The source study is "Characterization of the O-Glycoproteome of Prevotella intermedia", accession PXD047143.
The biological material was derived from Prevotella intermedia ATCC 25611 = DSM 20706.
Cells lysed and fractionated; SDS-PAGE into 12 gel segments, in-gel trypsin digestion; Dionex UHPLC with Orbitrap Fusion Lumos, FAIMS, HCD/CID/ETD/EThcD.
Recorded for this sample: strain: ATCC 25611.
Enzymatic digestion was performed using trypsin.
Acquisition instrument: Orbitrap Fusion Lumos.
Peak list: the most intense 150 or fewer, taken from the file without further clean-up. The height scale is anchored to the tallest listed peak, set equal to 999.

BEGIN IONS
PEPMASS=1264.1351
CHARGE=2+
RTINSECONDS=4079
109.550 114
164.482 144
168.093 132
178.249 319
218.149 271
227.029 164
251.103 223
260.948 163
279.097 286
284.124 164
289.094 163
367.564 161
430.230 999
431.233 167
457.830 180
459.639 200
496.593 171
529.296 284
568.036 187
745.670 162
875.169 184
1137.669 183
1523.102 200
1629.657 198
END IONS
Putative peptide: DYITQWSYGVDETLTLLVPDAK (0.60)
Marked peaks: y4 at 430.230, b2 at 279.097, y5 at 529.296, y2 at 218.149, a2 at 251.103, y4 isotope at 431.233, int PDA at 284.124